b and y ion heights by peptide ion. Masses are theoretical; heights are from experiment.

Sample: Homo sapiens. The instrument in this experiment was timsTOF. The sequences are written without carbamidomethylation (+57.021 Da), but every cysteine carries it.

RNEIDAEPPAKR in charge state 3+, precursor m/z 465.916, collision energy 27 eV
236.156 104 y4++
271.151 55 b2+
284.682 80 y5++
303.214 63 y2+
314.656 118 b5++
374.251 82 y3+
384.722 105 y7++
400.194 261 b3+
471.304 999 y4+
513.278 90 b4+
568.357 617 y5+
611.315 51 b11++
620.320 49 y11++
628.305 619 b5+
697.399 39 y6+
699.342 410 b6+
768.436 176 y7+
828.385 539 b7+
883.463 28 y8+

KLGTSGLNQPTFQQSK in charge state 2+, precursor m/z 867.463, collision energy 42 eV
362.203 916 y3+
487.287 999 b5+
637.330 291 y5+
738.378 614 y6+
835.431 708 y7+
899.495 510 b9+
1077.532 552 y9+
1247.638 468 y11+
1334.670 219 y12+

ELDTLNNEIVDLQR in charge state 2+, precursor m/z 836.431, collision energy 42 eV
303.178 335 y2+
358.161 406 b3+
416.262 512 y3+
459.209 426 b4+
531.289 999 y4+
572.293 390 b5+
630.357 325 y5+
686.336 56 b6+
743.441 81 y6+
800.378 446 b7+
872.484 487 y7+
929.421 61 b8+
986.527 320 y8+
1100.569 603 y9+
1213.654 213 y10+
1314.701 228 y11+
1429.728 243 y12+

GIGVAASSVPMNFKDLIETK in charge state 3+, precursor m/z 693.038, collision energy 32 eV
327.203 999 b4+
398.240 823 b5+
556.309 527 b7+
668.352 670 y11++
718.398 867 y6+
742.409 472 b9+
804.919 944 y14++
840.437 637 y15++
875.956 582 y16++
954.001 505 y18++
1084.546 450 b12+
1107.604 527 y9+
1335.698 99 y11+

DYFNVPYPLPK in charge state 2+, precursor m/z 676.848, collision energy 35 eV
244.166 260 y2+
279.098 232 b2+
357.250 63 y3+
426.166 130 b3+
454.302 402 y4+
540.209 179 b4+
617.366 162 y5+
639.277 198 b5+
714.419 999 y6+
736.330 77 b6+
813.487 278 y7+
927.530 78 y8+
1074.598 92 y9+
1109.530 21 b9+

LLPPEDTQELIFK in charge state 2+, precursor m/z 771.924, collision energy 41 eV
294.181 697 y2+
407.265 999 y3+
520.349 541 y4+
878.498 489 y7+
1023.499 666 b9+
1136.583 562 b10+
1219.620 260 y10+

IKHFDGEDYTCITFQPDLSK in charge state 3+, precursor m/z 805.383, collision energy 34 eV
379.245 304 b3+
417.721 411 y7++
462.256 238 y4+
471.719 629 b8++
524.787 411 y9++
553.251 406 b9++
559.309 695 y5+
603.775 999 b10++
641.341 107 b5+
683.790 325 b11++
687.367 796 y6+
698.362 203 b6+
740.332 507 b12++
790.856 421 b13++
834.436 599 y7+
864.390 304 b14++
928.420 406 b15++
935.483 299 y8+
942.432 284 b8+
1048.567 467 y9+
1091.001 345 b18++
1105.495 51 b9+
1206.543 193 b10+
1208.598 56 y10+
1309.646 218 y11+

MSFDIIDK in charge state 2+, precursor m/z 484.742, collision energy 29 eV
262.140 184 y2+
375.224 476 y3+
488.308 282 y4+
603.335 456 y5+
750.403 999 y6+
837.435 384 y7+

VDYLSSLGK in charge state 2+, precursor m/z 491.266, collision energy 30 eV
215.103 401 b2+
317.218 302 y3+
378.166 221 b3+
404.250 360 y4+
491.282 517 y5+
604.366 999 y6+
767.430 447 y7+
882.457 558 y8+

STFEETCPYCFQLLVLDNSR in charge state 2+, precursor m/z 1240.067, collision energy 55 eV
491.221 721 y4+
594.241 999 b5+
604.305 847 y5+
695.288 519 b6+
703.373 645 y6+
816.457 253 y7+
929.541 835 y8+
1057.600 771 y9+
1275.466 278 b10+
1550.593 291 b12+

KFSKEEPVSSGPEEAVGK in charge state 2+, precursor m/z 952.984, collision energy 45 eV
374.240 538 y4+
503.282 471 y5+
620.340 999 b5+
749.383 759 b6+
873.431 86 y9+
945.504 230 b8+
960.463 490 y10+
1402.685 634 b13+

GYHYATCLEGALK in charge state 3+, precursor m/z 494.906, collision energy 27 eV
331.234 298 y3+
347.153 441 b6++
358.151 404 b3+
388.255 446 y4+
427.169 537 b7++
517.298 999 y5+
521.214 510 b4+
592.251 356 b5+
630.382 760 y6+
693.299 468 b6+
790.413 112 y7+
853.330 505 b7+
962.498 516 y9+
966.414 170 b8+
1152.478 255 b10+